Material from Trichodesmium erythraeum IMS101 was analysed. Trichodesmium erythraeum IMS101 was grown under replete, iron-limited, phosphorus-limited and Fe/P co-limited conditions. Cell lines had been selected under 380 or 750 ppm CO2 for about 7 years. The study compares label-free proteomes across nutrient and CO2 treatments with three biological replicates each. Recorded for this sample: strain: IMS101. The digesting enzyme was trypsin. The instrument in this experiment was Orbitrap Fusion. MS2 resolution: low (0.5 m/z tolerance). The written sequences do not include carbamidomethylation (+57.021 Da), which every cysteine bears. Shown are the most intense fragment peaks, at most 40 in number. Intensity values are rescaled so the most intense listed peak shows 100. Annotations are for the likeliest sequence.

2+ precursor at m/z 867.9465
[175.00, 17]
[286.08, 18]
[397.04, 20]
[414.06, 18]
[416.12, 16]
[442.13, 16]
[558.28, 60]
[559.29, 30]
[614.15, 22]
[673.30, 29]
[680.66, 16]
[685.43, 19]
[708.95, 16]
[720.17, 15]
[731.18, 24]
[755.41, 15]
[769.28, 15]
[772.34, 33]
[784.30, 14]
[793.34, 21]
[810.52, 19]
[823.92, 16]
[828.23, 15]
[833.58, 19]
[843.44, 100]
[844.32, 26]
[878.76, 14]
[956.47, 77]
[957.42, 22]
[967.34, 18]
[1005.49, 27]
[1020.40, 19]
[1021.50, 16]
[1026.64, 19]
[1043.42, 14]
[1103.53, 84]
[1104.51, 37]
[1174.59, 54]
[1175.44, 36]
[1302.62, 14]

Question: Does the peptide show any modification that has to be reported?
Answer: The answer is no.

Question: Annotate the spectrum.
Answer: 175.00 -> y1 +R; 416.12 -> y4 +GLA; 558.28 -> y6 +AA; 673.30 -> y7 +D; 772.34 -> y8 +V; 843.44 -> y9 +A; 956.47 -> y10 +L; 1103.53 -> y11 +F; 1174.59 -> y12 +A; 1302.62 -> y13 +Q; 755.41 -> y8-NH3; 614.15 -> b6-H2O; 559.29 -> y6 M+1; 844.32 -> y9 M+1; 957.42 -> y10 M+1; 1104.51 -> y11 M+1; 1175.44 -> y12 M+1

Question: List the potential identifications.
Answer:
* EMATQAFLAVDAAGLAR [99%]